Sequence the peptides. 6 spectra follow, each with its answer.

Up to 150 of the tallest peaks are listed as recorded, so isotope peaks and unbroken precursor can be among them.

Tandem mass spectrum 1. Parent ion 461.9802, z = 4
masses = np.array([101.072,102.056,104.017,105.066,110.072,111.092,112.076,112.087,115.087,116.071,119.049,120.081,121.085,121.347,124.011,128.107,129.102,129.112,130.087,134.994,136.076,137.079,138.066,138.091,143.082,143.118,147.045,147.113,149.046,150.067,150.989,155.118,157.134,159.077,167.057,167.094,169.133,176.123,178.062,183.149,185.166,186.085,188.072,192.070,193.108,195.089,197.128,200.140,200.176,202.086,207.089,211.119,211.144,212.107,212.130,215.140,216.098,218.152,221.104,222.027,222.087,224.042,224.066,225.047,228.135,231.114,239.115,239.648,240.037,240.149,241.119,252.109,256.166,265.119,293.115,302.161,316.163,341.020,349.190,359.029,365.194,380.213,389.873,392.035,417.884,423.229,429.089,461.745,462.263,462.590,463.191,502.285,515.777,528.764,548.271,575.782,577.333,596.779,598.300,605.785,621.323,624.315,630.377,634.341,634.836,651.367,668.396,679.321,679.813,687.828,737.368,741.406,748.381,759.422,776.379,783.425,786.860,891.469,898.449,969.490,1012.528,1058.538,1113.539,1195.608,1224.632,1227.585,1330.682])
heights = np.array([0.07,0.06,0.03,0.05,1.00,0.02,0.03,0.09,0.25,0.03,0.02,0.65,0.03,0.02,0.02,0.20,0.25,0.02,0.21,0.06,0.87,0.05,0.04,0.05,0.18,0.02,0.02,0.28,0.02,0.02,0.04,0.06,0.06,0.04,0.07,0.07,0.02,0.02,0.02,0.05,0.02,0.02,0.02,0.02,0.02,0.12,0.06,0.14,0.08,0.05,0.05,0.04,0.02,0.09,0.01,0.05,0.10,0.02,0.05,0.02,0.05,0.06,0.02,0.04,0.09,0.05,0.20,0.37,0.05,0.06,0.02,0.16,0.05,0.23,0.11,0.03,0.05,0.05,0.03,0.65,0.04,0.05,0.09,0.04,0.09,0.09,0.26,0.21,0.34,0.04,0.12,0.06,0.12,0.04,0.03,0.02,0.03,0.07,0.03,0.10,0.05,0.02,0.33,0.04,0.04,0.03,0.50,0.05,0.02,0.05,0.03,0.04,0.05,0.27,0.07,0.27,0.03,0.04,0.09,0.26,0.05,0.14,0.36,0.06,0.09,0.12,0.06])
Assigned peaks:
668.396,y5
783.425,y6
898.449,y7
969.490,y8
528.764,y9++
1113.539,y10
1227.585,y11
687.828,y12++
143.082,b2
256.166,b3
651.367,y5-NH3
548.271,y10-H2O++
605.785,y11-NH3++
679.321,y12-NH3++
786.860,y14-NH3++
115.087,a2
216.098,internal-GSA
101.072,imm Q
110.072,imm H
112.087,imm R-NH3
120.081,imm F
129.112,imm R
121.085,imm F isotope
Possible peptides:
#1 AALSQFNGSADDTHVRR	99%
Mods: none; Matched intensity: 32%; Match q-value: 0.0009; Neutral mass: 1843.892 Da; Order not fixed by the main ion series: S4-Q5, T13-R17

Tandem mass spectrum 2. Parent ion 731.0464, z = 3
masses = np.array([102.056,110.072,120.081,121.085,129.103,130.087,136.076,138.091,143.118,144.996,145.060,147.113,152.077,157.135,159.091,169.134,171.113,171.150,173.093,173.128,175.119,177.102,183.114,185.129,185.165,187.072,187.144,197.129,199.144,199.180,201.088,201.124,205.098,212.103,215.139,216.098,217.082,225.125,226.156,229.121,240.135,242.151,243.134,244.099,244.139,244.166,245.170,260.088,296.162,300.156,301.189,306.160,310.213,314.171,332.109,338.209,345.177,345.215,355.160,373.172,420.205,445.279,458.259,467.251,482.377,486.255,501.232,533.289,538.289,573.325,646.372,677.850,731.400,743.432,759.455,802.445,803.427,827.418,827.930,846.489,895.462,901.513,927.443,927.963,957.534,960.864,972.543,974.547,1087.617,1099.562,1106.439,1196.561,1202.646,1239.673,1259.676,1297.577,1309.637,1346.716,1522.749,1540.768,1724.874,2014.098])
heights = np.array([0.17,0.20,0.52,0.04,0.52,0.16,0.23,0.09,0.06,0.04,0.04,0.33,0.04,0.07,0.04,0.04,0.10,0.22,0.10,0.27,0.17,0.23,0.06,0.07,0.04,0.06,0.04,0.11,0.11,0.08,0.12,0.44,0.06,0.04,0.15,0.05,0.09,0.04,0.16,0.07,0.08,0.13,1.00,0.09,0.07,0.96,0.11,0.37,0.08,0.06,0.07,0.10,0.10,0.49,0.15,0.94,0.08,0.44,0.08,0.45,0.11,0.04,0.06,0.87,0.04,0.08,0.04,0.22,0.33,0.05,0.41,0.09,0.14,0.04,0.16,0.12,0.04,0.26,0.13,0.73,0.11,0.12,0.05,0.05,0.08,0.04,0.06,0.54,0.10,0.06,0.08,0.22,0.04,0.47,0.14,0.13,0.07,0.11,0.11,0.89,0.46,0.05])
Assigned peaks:
147.113,y1
244.166,y2
345.215,y3
573.325,y5
743.432,y7
1239.673,y11
677.850,y12++
1540.768,y14
827.418,y15++
1724.874,y16
225.125,b2
338.209,b3
467.251,b4
538.289,b5
129.103,y1-H2O
130.087,y1-NH3
226.156,y2-H2O
1522.749,y14-H2O
197.129,a2
310.213,a3
242.151,internal-AIG
296.162,internal-LEA-H2O
300.156,internal-IGE
314.171,internal-LEA
102.056,imm E
245.170,y2 isotope
Possible peptides:
#1 (pyro)-QILEAIGEDPNREGLLDTPK	99%
Mods: cyclisation to pyroglutamate on the N-terminus; Matched intensity: 43%; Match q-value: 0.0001; Neutral mass: 2190.117 Da; Order not fixed by the main ion series: Q1-I2, G7-E8, P10-E13, G14-L15, L16-D17

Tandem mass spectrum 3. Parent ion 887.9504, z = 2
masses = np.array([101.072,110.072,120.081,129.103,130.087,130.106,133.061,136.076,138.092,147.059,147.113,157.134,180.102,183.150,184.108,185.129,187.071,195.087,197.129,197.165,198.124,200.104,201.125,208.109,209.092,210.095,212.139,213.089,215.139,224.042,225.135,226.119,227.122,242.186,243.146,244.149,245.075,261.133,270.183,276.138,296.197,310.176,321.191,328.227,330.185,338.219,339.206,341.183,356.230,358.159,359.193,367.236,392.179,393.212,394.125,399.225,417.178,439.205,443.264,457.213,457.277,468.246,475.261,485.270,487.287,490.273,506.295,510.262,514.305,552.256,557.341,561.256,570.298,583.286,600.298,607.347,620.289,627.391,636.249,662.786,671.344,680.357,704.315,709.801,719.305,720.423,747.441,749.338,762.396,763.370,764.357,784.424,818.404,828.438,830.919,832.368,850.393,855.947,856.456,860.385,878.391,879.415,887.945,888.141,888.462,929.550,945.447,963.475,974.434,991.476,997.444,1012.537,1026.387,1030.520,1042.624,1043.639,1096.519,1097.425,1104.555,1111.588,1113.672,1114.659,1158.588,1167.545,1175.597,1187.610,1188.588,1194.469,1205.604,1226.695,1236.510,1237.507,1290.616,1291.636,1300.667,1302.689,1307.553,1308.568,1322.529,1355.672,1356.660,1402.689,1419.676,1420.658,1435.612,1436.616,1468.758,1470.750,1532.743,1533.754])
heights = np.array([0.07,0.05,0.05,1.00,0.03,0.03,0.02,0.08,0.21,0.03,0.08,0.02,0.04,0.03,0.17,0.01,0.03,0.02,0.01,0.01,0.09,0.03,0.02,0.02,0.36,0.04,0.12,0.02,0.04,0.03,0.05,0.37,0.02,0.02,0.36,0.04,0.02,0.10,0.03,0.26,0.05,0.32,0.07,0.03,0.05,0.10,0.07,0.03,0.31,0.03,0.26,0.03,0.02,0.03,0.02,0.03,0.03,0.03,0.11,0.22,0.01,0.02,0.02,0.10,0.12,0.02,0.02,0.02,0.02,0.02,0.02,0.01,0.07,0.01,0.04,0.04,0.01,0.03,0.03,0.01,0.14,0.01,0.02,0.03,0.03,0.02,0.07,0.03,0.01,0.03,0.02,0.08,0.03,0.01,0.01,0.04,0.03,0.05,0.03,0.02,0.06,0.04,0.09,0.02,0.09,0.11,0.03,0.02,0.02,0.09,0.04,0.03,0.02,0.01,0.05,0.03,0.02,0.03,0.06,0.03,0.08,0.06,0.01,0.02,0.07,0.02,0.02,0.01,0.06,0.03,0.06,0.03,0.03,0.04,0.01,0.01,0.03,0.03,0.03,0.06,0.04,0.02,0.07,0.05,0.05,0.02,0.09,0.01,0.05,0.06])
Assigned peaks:
310.176,y2
457.213,y3
570.298,y4
671.344,y5
784.424,y6
1012.537,y8
1175.597,y9
1290.616,y10
1419.676,y11
1532.743,y12
830.919,y13++
243.146,b2
356.230,b3
485.270,b4
600.298,b5
763.370,b6
878.391,b7
991.476,b8
1104.555,b9
1205.604,b10
393.212,y3-CH4SO
506.295,y4-CH4SO
607.347,y5-CH4SO
1158.588,y9-NH3
1355.672,y11-CH4SO
1468.758,y12-CH4SO
225.135,b2-H2O
226.119,b2-NH3
338.219,b3-H2O
339.206,b3-NH3
468.246,b4-NH3
860.385,b7-H2O
974.434,b8-NH3
1187.610,b10-H2O
1188.588,b10-NH3
1300.667,b11-H2O
457.277,a4
850.393,a7
963.475,a8
855.947,p-CH4SO++
887.945,p++
358.159,internal-LED
392.179,internal-YDI
394.125,internal-DYD
475.261,internal-LTLM(ox)
490.273,internal-TLM(ox)K
136.076,imm Y
227.122,b2-NH3 isotope
244.149,b2 isotope
856.456,p-CH4SO++ isotope
1533.754,y12 isotope
Possible peptides:
#1 NKLEDYDILTLM(ox)KY	99%
Mods: oxidation on M12; Matched intensity: 40%; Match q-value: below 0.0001; Neutral mass: 1773.886 Da; Order not fixed by the main ion series: K13-Y14

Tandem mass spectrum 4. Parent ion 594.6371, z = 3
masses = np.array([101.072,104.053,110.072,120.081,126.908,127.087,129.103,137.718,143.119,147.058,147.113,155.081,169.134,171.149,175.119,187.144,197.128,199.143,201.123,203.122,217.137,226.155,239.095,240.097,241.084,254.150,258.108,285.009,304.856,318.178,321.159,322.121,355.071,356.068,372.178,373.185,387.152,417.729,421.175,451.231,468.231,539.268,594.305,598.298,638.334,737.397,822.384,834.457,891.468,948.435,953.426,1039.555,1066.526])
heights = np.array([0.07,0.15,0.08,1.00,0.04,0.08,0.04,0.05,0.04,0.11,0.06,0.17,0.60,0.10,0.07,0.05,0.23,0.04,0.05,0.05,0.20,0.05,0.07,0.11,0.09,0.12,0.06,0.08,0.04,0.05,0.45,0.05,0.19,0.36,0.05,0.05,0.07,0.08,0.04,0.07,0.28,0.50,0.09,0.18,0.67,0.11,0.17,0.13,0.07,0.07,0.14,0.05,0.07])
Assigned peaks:
147.113,y1
321.159,y2
468.231,y3
539.268,y4
638.334,y5
737.397,y6
834.457,y7
417.729,y7++
891.468,y8
373.185,b3
948.435,b8
129.103,y1-H2O
217.137,a2
127.087,internal-GP-CO
155.081,internal-GP
169.134,internal-PV-CO
171.149,internal-VV-CO
197.128,internal-PV
199.143,internal-VV
240.097,internal-QE-H2O
254.150,internal-GPV
258.108,internal-QE
322.121,internal-FC[+71.0371]
372.178,internal-EEI
387.152,internal-QEE
101.072,imm Q
104.053,imm M
120.081,imm F
Possible peptides:
#1 LMQEEIFGPVVAFC[+71.0371]K	90%
Neutral mass: 1780.889 Da

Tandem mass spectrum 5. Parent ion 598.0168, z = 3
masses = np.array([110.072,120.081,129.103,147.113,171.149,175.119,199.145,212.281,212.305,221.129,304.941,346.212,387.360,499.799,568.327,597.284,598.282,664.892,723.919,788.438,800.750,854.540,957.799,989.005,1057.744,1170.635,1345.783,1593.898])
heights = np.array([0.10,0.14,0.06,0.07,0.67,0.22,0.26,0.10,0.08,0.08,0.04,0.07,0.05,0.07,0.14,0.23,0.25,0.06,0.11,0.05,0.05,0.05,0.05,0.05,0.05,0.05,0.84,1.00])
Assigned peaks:
175.119,y1
499.799,y9++
568.327,y10++
1345.783,y12
723.919,y13++
1593.898,y14
199.145,b2
346.212,b3
171.149,a2
110.072,imm H
120.081,imm F
Possible peptides:
#1 VVFTPLHGTANKPVRR	90%
Mods: none; Matched intensity: 73%; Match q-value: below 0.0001; Neutral mass: 1791.029 Da; Order not fixed by the main ion series: P5-L6, G8-R15

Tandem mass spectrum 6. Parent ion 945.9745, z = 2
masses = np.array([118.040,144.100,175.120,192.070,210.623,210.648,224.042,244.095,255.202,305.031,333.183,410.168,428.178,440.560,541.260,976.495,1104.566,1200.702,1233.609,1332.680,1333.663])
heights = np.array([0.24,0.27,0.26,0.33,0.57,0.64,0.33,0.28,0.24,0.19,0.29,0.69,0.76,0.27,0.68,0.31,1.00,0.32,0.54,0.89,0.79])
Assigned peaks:
175.120,y1
333.183,y3
976.495,y9
1104.566,y11
1233.609,y12
1332.680,y13
244.095,b2
428.178,b4-H2O
541.260,b5-H2O
Possible peptides:
#1 ENTTIVEGAGETDKISAR	90%
Mods: none; Matched intensity: 51%; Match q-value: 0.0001; Neutral mass: 1889.934 Da; Order not fixed by the main ion series: E1-N2, T3-I5, G8-A9, G10-I15, S16-A17

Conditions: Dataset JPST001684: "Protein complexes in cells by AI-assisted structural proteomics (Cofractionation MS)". Biological source: Bacillus subtilis subsp. subtilis str. 168. The proteins had been digested by trypsin. Instrument of acquisition: Q Exactive.